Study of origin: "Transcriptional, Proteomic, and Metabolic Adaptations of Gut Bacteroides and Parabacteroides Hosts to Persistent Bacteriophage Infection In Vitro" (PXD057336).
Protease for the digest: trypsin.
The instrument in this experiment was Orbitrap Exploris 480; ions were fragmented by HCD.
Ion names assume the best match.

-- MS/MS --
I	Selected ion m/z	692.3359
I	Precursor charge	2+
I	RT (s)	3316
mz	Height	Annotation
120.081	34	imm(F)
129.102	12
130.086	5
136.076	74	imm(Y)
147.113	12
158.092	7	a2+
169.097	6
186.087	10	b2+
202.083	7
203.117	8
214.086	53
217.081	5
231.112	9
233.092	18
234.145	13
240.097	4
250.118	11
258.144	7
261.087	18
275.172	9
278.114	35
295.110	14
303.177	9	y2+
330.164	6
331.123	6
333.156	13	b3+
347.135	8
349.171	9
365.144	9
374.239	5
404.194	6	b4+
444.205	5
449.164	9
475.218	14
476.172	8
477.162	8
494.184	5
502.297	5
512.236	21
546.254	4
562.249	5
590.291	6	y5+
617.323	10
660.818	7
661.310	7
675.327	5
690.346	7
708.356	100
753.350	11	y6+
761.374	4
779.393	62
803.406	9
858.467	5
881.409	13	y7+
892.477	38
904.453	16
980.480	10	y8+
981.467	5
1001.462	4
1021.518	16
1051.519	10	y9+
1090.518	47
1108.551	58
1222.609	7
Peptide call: NAFAVQYATDQR (0.99)
PTMs: none; Molecular formula: C60H90N18O20; Calculated monoisotopic mass: 1382.6579 Da; Mass error: -0.5 ppm; Backbone bonds with an ion: 7 of 11; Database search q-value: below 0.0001; Neutral mass: 1382.657 Da; Stretches of unproven order: N1-A2, A8-D10, Q11-R12
Probably co-isolated: YNSELAPVYDSK, 2+, precursor 693.33. Ions: y1+ 147.113, y2+ 234.145, b2+ 278.114, y3+ 349.171, b3+ 365.144, b4+ 494.184, y4+ 512.236, y6+ 708.356, y7+ 779.393, y8+ 892.477, y9+ 1021.518, y10+ 1108.551